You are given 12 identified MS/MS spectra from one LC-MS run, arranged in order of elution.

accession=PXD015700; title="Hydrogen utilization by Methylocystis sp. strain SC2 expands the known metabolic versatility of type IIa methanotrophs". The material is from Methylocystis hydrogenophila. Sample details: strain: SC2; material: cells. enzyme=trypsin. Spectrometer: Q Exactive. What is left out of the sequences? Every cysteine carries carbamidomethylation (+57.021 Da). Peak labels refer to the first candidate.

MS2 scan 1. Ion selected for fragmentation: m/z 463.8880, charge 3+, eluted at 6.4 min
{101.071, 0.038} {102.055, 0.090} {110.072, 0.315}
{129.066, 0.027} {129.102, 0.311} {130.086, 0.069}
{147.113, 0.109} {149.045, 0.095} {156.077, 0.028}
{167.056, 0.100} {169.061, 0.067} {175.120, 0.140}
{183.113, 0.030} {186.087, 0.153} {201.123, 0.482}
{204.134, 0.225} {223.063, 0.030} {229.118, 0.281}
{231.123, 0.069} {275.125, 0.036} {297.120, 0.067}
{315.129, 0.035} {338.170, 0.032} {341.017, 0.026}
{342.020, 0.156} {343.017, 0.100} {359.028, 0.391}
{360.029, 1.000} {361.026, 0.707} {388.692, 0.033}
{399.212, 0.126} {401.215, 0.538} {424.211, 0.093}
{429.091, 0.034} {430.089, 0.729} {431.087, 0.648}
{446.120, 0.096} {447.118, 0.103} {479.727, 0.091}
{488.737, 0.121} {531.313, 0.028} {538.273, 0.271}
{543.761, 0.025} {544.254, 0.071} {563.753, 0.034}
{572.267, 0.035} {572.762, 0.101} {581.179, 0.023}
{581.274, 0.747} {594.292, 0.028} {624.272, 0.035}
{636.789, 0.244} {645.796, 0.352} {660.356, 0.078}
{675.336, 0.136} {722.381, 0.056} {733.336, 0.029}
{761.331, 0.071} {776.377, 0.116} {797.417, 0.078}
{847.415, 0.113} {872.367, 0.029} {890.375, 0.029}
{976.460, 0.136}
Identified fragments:
  175.12 y1 +R
  401.22 y3 +PE
  538.27 y4 +H
  675.34 y5 +H
  338.17 y5++
  776.38 y6 +T
  388.69 y6++
  847.42 y7 +A
  424.21 y7++
  976.46 y8 +E
  488.74 y8++
  581.27 y10++ +GQ
  645.80 y11++ +E
  229.12 b2 +VE
  543.76 b10++
  479.73 y8-H2O++
  544.25 y9-NH3++
  572.27 y10-H2O++
  572.76 y10-NH3++
  636.79 y11-H2O++
  201.12 a2
  186.09 internal-GQ
  275.13 internal-HH
  297.12 internal-EGQ-H2O
  315.13 internal-EGQ
  101.07 imm(Q)
  102.06 imm(E)
  110.07 imm(H)
Candidates:
* VEGQEATHHPER (0.99)
PTMs: none
Molecular formula: C57H88N20O21
Calculated mass: 1388.6433 Da
Explained intensity: 46%
Stretches of unproven order: G3-Q4

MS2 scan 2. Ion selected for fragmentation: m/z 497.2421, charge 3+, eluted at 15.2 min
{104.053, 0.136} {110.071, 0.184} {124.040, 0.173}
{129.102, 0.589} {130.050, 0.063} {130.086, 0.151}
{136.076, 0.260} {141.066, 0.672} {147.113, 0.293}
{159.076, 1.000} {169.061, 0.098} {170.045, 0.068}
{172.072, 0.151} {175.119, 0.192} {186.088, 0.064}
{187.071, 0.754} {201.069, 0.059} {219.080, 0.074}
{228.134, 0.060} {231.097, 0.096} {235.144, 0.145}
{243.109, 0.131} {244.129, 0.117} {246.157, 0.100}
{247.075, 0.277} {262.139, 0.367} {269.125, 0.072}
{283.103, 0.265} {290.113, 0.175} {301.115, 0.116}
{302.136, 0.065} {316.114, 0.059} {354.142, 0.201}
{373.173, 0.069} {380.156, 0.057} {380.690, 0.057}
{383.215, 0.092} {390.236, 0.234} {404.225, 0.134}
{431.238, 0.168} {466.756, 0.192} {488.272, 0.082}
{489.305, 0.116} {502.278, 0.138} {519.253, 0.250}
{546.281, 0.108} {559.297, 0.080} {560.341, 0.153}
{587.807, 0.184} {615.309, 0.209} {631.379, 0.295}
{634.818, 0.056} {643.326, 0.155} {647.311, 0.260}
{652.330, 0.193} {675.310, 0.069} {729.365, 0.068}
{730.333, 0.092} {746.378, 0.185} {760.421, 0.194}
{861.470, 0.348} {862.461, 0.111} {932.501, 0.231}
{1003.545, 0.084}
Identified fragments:
  147.11 y1 +K
  262.14 y2 +D
  390.24 y3 +K
  489.31 y4 +V
  560.34 y5 +A
  631.38 y6 +A
  760.42 y7 +E
  861.47 y8 +T
  431.24 y8++
  932.50 y9 +A
  466.76 y9++
  1003.55 y10 +A
  502.28 y10++
  559.30 y11++ +N
  587.81 y12++ +G
  652.33 y13++ +E
  187.07 b2 +GE
  316.11 b3 +E
  129.10 y1-H2O
  130.09 y1-NH3
  244.13 y2-H2O
  643.33 y13-H2O++
  169.06 b2-H2O
  159.08 a2
  172.07 internal-GN
  186.09 internal-NA
  231.10 internal-TE
  243.11 internal-GNA
  283.10 internal-EGN-H2O
  301.12 internal-EGN
  302.14 internal-ATE
  373.17 internal-AATE
Candidates:
* GEEGNAATEAAVKDK (0.99)
PTMs: none
Molecular formula: C60H100N18O26
Calculated mass: 1488.7056 Da
Explained intensity: 60%
Stretches of unproven order: G1-E2

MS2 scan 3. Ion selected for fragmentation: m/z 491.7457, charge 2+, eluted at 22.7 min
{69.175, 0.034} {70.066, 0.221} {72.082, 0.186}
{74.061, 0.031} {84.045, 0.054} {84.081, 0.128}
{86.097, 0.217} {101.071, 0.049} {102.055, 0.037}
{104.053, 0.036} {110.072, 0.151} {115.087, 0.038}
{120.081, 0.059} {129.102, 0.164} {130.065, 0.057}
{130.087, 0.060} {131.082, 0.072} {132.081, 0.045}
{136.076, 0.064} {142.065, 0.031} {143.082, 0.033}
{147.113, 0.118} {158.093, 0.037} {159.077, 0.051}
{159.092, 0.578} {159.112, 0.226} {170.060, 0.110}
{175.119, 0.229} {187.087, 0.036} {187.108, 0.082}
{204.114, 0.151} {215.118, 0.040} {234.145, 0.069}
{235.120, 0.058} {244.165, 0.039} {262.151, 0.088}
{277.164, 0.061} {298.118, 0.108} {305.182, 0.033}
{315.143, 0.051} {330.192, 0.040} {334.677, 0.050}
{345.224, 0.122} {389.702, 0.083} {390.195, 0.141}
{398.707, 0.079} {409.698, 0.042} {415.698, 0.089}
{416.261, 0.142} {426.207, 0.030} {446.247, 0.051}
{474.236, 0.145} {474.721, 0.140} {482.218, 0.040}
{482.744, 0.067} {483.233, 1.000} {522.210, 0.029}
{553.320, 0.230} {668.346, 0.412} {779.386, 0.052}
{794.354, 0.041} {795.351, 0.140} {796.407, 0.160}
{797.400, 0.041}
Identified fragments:
  175.12 y1 +R
  345.22 y3 +GL
  416.26 y4 +A
  553.32 y5 +H
  277.16 y5++
  668.35 y6 +D
  334.68 y6++
  796.41 y7 +Q
  398.71 y7++
  315.14 b2 +WQ
  158.09 y1-NH3
  779.39 y7-NH3
  389.70 y7-H2O++
  390.20 y7-NH3++
  298.12 b2-NH3
  482.74 precursor-H2O++
  483.23 precursor-NH3++
  84.05 imm(Q-NH3)
  86.10 imm(L/I)
  101.07 imm(Q)
  110.07 imm(H)
  159.09 imm(W)
Candidates:
* WQDHAGLR (0.99)
PTMs: none
Molecular formula: C43H63N15O12
Calculated mass: 981.4781 Da
Explained intensity: 56%
Stretches of unproven order: G6-L7

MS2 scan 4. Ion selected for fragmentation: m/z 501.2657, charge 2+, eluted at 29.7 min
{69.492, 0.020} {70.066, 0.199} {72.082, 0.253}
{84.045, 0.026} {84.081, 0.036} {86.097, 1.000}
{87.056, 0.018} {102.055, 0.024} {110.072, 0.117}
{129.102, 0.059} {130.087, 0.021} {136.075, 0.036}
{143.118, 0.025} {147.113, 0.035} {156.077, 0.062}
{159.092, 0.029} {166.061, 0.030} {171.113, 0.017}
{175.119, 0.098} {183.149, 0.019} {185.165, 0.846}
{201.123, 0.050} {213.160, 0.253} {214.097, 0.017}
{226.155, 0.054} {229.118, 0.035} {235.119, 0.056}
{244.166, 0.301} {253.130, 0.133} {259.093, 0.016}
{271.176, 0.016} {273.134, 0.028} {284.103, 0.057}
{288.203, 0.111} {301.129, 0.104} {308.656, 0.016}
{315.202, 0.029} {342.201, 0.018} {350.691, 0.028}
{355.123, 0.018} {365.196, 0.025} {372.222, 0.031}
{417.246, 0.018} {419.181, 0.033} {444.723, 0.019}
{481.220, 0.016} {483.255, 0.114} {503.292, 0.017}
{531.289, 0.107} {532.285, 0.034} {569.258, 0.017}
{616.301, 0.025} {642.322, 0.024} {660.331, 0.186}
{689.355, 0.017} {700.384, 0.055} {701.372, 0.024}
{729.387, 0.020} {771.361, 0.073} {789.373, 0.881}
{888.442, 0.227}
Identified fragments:
  175.12 y1 +R
  288.20 y2 +L
  417.25 y3 +E
  531.29 y4 +N
  660.33 y5 +E
  789.37 y6 +E
  888.44 y7 +V
  444.72 y7++
  213.16 b2 +IV
  342.20 b3 +E
  271.18 y2-NH3
  642.32 y5-H2O
  771.36 y6-H2O
  185.17 a2
  201.12 internal-VE-CO
  229.12 internal-VE
  259.09 internal-EE
  72.08 imm(V)
  84.05 imm(E-H2O)
  86.10 imm(L/I)
  87.06 imm(N)
  102.06 imm(E)
Candidates:
* IVEENELR (0.99)
PTMs: none
Molecular formula: C42H72N12O16
Calculated mass: 1000.5189 Da
Explained intensity: 69%
Stretches of unproven order: none

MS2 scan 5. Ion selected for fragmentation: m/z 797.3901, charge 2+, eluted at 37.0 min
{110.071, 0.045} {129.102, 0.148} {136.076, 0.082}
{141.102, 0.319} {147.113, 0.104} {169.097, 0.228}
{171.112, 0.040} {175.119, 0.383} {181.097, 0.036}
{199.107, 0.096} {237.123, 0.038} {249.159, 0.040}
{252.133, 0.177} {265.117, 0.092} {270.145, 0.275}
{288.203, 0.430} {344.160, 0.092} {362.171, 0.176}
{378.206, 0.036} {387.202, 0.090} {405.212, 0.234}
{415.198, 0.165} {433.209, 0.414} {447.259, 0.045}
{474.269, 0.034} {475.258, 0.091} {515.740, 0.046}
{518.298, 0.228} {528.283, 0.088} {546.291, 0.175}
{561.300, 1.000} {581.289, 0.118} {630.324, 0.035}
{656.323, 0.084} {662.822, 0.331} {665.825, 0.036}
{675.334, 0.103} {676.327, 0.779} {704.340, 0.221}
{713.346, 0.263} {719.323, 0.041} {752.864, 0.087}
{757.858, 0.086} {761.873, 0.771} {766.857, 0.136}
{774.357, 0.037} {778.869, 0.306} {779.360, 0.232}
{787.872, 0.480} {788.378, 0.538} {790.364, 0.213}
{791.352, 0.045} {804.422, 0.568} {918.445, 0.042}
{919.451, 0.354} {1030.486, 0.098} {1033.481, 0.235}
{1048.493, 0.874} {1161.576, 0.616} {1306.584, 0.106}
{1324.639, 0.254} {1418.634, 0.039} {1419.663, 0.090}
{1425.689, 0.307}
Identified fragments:
  175.12 y1 +R
  288.20 y2 +L
  474.27 y4 +GE
  561.30 y5 +S
  676.33 y6 +D
  804.42 y7 +K
  919.45 y8 +D
  1048.49 y9 +E
  1161.58 y10 +I
  581.29 y10++
  1324.64 y11 +Y
  662.82 y11++
  1425.69 y12 +T
  713.35 y12++
  761.87 y13++ +P
  169.10 b2 +AP
  270.15 b3 +T
  433.21 b4 +Y
  546.29 b5 +I
  675.33 b6 +E
  790.36 b7 +D
  1033.48 b9 +KD
  1306.58 b12 +SGE
  1419.66 b13 +L
  1030.49 y9-H2O
  515.74 y9-H2O++
  704.34 y12-H2O++
  752.86 y13-H2O++
  252.13 b3-H2O
  415.20 b4-H2O
  528.28 b5-H2O
  141.10 a2
  405.21 a4
  518.30 a5
  788.38 precursor-H2O++
  171.11 internal-PT-CO
  181.10 internal-PT-H2O
  199.11 internal-PT
  237.12 internal-TY-CO
  265.12 internal-TY
  344.16 internal-PTY-H2O
  362.17 internal-PTY
  378.21 internal-TYI
  475.26 internal-PTYI
  719.32 internal-PTYIED
  136.08 imm(Y)
Candidates:
* APTYIEDKDSGELR (0.99)
PTMs: none
Molecular formula: C68H108N18O26
Calculated mass: 1592.7682 Da
Explained intensity: 85%
Stretches of unproven order: G11-E12

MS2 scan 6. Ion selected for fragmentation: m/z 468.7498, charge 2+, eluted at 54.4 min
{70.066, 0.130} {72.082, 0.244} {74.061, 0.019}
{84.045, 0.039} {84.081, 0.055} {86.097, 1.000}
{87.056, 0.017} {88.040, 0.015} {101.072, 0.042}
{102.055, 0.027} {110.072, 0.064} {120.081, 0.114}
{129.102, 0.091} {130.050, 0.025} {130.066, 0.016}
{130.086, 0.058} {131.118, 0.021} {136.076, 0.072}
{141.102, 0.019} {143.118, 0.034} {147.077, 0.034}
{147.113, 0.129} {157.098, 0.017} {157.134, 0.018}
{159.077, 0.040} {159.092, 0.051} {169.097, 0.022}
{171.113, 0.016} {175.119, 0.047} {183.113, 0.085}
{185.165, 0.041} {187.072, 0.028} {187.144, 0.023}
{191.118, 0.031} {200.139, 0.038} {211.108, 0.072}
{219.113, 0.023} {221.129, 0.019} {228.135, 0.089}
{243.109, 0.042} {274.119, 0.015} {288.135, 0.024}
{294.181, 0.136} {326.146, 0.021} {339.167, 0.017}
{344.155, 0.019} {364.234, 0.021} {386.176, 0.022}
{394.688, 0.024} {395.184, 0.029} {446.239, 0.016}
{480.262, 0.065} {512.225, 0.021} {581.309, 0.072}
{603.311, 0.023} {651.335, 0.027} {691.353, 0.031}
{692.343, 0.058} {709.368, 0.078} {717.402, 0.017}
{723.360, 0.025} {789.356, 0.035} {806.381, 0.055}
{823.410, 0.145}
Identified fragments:
  147.11 y1 +K
  294.18 y2 +F
  480.26 y3 +W
  581.31 y4 +T
  709.37 y5 +Q
  823.41 y6 +N
  228.14 b2 +LN
  129.10 y1-H2O
  130.09 y1-NH3
  691.35 y5-H2O
  692.34 y5-NH3
  806.38 y6-NH3
  211.11 b2-NH3
  339.17 b3-NH3
  200.14 a2
  243.11 internal-NQ
  288.14 internal-TW
  326.15 internal-NQT-H2O
  344.16 internal-NQT
  74.06 imm(T)
  84.05 imm(Q-NH3)
  84.08 imm(K-NH3)
  86.10 imm(L/I)
  87.06 imm(N)
  101.07 imm(Q)
  120.08 imm(F)
  159.09 imm(W)
Candidates:
* LNQTWFK (0.99)
PTMs: none
Molecular formula: C45H65N11O11
Calculated mass: 935.4865 Da
Explained intensity: 65%
Stretches of unproven order: none

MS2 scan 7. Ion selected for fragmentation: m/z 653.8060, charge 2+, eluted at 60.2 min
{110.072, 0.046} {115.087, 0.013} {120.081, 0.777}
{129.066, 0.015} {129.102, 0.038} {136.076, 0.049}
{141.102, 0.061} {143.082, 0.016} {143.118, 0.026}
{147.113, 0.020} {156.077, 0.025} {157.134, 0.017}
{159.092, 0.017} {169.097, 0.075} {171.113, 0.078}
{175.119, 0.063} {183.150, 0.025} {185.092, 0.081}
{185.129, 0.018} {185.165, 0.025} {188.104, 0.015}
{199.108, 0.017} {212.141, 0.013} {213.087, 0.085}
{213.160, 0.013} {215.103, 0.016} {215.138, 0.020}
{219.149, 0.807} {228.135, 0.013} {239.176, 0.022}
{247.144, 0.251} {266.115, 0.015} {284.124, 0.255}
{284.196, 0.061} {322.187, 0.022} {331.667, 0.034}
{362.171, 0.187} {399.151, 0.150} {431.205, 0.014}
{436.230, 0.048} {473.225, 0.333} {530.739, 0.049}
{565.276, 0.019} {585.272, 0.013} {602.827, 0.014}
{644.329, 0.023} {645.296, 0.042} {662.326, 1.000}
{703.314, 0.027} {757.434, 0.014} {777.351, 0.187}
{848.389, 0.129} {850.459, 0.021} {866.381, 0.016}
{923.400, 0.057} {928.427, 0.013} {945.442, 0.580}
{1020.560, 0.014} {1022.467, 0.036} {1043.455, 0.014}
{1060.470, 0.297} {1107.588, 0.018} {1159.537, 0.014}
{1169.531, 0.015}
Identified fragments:
  175.12 y1 +R
  322.19 y2 +F
  436.23 y3 +N
  565.28 y4 +E
  662.33 y5 +P
  331.67 y5++
  777.35 y6 +D
  848.39 y7 +A
  945.44 y8 +P
  473.23 y8++
  1060.47 y9 +D
  530.74 y9++
  1159.54 y10 +V
  247.14 b2 +FV
  362.17 b3 +D
  219.15 a2
  141.10 internal-PA-CO
  169.10 internal-PA
  185.09 internal-DP-CO
  213.09 internal-DP
  215.10 internal-VD
  284.12 internal-DPA
  399.15 internal-DPAD
  120.08 imm(F)
Candidates:
* FVDPADPENFR (0.99)
PTMs: none
Molecular formula: C59H83N15O19
Calculated mass: 1305.5990 Da
Explained intensity: 85%
Stretches of unproven order: none

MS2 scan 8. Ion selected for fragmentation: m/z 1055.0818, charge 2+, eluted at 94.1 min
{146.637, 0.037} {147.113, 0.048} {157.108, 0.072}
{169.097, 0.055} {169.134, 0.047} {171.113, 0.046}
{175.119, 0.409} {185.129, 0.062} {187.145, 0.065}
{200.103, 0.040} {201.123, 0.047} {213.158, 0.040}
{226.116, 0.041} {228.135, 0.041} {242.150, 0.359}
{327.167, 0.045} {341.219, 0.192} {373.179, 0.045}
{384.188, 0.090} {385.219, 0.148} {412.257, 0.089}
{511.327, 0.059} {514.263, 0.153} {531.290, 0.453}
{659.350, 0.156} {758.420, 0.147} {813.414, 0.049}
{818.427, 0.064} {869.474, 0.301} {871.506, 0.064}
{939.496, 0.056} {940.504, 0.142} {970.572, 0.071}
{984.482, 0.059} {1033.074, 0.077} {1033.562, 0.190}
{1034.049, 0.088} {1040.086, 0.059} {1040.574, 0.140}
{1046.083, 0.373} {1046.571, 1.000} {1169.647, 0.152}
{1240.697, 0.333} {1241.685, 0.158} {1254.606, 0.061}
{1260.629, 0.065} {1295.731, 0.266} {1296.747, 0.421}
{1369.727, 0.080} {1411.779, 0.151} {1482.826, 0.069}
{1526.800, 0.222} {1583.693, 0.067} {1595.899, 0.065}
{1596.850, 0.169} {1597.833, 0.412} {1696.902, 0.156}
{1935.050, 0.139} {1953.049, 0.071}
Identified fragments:
  175.12 y1 +R
  1169.65 y11
  1240.70 y12 +A
  1369.73 y13 +E
  1482.83 y14 +I
  1595.90 y15 +L
  1953.05 y18 +VEE
  385.22 b3 +RVE
  514.26 b4 +E
  869.47 b7 +LIE
  940.50 b8 +A
  1935.05 b18
  157.11 y1-H2O
  384.19 y3-NH3
  1046.08 precursor-H2O++
  1046.57 precursor-NH3++
  169.10 internal-AP
  171.11 internal-VA
  185.13 internal-AL
  201.12 internal-LS
Candidates:
* RVEELIEAPVALLSTSPER (0.90)
PTMs: none
Molecular formula: C92H157N25O31
Calculated mass: 2108.1477 Da
Explained intensity: 43%
Stretches of unproven order: V2-E3, P9-E18

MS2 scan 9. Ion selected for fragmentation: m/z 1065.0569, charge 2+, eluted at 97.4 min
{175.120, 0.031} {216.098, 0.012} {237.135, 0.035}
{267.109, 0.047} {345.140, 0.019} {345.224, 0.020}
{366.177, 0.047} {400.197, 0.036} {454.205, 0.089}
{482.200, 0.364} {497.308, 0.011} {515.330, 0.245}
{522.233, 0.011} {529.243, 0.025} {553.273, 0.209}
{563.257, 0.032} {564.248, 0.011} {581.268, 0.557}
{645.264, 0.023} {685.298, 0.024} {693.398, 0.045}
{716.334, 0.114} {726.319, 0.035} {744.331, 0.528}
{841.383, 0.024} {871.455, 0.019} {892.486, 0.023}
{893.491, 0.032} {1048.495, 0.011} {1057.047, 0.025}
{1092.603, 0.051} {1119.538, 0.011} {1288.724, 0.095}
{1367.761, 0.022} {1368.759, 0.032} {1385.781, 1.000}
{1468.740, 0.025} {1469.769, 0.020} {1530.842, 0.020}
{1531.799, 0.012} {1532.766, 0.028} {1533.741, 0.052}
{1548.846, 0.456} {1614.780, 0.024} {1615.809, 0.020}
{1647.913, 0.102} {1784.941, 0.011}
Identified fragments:
  175.12 y1 +R
  345.22 y3 +LG
  515.33 y5 +GI
  892.49 y8 +YVD
  1092.60 y10 +SL
  1288.72 y12 +PV
  1385.78 y13 +P
  693.40 y13++
  1548.85 y14 +Y
  1647.91 y15 +V
  216.10 b2 +SQ
  345.14 b3 +E
  482.20 b4 +H
  581.27 b5 +V
  744.33 b6 +Y
  841.38 b7 +P
  1614.78 b14
  1367.76 y13-H2O
  1368.76 y13-NH3
  1530.84 y14-H2O
  563.26 b5-H2O
  726.32 b6-H2O
  454.21 a4
  553.27 a5
  716.33 a6
  237.14 internal-HV
  267.11 internal-EH
  366.18 internal-EHV
  400.20 internal-HVY
  529.24 internal-EHVY
Candidates:
* SQEHVYPPVSLYVDGILGR (0.99)
PTMs: none
Molecular formula: C97H149N25O29
Calculated mass: 2128.0953 Da
Explained intensity: 93%
Stretches of unproven order: S1-Q2, P8-V9, S10-L11, Y12-D14, G15-I16, L17-G18

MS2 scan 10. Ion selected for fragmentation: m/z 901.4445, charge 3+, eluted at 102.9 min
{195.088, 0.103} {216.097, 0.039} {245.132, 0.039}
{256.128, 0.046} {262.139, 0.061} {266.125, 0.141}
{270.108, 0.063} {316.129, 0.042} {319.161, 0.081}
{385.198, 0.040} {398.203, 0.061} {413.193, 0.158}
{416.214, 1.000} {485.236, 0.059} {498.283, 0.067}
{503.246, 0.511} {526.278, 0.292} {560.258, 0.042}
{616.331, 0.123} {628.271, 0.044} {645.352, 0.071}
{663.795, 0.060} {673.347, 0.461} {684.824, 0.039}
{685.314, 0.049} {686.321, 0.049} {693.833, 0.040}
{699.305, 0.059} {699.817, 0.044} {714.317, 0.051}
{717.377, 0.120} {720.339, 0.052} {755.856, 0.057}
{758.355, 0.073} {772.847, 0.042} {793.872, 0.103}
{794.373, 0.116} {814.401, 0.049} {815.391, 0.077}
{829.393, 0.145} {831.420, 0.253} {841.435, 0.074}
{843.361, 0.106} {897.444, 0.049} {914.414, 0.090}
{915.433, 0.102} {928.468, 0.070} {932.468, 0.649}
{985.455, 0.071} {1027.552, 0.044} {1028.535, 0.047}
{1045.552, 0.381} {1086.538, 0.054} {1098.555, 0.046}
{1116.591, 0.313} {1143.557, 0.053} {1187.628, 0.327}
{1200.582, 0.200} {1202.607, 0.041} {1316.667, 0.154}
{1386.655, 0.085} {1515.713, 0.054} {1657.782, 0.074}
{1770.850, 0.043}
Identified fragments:
  262.14 y2 +DK
  319.16 y3 +G
  416.21 y4 +P
  503.25 y5 +S
  616.33 y6 +L
  717.38 y7 +T
  831.42 y8 +N
  932.47 y9 +T
  1045.55 y10 +I
  1116.59 y11 +A
  1187.63 y12 +A
  1316.67 y13 +E
  195.09 b2 +GH
  266.13 b3 +A
  413.19 b4 +F
  526.28 b5 +I
  673.35 b6 +F
  841.44 b8 +PA
  928.47 b9 +S
  1086.54 b11 +GT
  1143.56 b12 +G
  1200.58 b13 +G
  1386.66 b14 +W
  693.83 b14++
  1515.71 b15 +E
  758.36 b15++
  793.87 b16++ +A
  1657.78 b17 +A
  829.39 b17++
  1770.85 b18 +I
  398.20 y4-H2O
  485.24 y5-H2O
  814.40 y8-NH3
  915.43 y9-NH3
  1028.54 y10-NH3
  684.82 b14-H2O++
  385.20 a4
  498.28 a5
  645.35 a6
  216.10 internal-TN
  256.13 internal-PAS
  270.11 internal-PGD
  316.13 internal-WE
  794.37 b16++ M+1
Candidates:
* GHAFIFPASGTGGWEAAITNTLSPGDK (0.99)
PTMs: none
Molecular formula: C122H180N32O38
Calculated mass: 2701.3136 Da
Explained intensity: 86%
Stretches of unproven order: G1-H2, P7-A8, G10-T11, D26-K27

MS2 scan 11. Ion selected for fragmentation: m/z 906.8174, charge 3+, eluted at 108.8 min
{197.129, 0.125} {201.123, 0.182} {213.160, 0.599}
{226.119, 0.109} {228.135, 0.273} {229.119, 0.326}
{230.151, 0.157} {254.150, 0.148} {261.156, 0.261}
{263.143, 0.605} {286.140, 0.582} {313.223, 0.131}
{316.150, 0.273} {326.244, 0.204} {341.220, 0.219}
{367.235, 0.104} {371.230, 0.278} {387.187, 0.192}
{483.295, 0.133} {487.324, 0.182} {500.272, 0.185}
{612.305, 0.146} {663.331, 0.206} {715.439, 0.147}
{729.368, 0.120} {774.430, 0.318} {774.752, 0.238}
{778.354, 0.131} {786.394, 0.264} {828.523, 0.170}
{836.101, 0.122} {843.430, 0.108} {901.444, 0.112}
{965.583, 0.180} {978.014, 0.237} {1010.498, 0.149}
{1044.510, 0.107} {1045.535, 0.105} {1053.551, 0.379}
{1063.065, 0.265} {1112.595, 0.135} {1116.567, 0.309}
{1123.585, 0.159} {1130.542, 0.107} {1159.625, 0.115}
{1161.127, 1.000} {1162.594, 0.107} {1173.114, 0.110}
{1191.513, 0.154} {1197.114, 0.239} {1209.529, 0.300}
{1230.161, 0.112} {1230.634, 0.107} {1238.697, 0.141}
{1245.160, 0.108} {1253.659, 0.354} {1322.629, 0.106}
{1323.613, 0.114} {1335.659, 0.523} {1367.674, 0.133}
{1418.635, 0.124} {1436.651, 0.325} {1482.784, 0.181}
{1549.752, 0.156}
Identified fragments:
  261.16 y2 +NK
  487.32 y4 +IL
  715.44 y6 +LD
  828.52 y7 +L
  965.58 y8 +H
  483.30 y8++
  1238.70 y10 +SW
  1053.55 y18++
  1197.11 y21++ +ATD
  1253.66 y22++ +L
  836.10 y22+++
  213.16 b2 +VI
  326.24 b3 +L
  1367.67 b13
  1116.57 b20++
  1173.11 b21++ +I
  1245.16 y22-NH3++
  341.22 internal-ILN
Candidates:
* VILATDPDREGEAISWHLLDILNK (0.90)
PTMs: none
Molecular formula: C122H196N32O38
Calculated mass: 2717.4388 Da
Explained intensity: 29%
Stretches of unproven order: V1-I2, A4-D6, P7-A13, S15-W16, L19-D20, N23-K24

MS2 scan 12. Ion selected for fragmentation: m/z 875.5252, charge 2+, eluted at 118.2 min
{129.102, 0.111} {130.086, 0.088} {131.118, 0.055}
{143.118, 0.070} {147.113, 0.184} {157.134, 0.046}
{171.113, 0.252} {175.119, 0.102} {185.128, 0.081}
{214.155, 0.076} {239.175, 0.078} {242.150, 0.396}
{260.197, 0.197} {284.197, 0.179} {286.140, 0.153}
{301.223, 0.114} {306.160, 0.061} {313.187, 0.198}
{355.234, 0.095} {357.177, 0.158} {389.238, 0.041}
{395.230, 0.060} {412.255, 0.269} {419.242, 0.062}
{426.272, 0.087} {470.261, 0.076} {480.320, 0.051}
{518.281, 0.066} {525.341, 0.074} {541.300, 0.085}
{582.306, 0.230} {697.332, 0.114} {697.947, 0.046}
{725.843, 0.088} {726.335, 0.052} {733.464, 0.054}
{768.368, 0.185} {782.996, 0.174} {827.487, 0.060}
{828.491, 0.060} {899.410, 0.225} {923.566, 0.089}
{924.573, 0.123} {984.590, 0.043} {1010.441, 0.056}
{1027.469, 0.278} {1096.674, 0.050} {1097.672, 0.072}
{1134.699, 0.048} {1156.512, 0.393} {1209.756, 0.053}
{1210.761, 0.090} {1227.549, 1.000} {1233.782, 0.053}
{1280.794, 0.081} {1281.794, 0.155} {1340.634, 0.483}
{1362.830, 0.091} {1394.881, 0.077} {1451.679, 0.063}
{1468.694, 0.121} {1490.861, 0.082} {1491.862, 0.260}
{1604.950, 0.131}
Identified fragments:
  147.11 y1 +K
  260.20 y2 +L
  389.24 y3 +E
  518.28 y4 +E
  827.49 y7 +PLV
  1096.67 y9 +LR
  1209.76 y10 +L
  1280.79 y11 +A
  286.14 b3 +ADV
  357.18 b4 +A
  470.26 b5 +L
  541.30 b6 +A
  923.57 b9 +LLR
  1490.86 b14
  129.10 y1-H2O
  130.09 y1-NH3
  828.49 y7 M+1
Candidates:
* ADVALALLRPLVEELK (0.98)
PTMs: none
Molecular formula: C80H140N20O23
Calculated mass: 1749.0400 Da
Explained intensity: 19%
Stretches of unproven order: A1-V3, L8-R9, P10-V12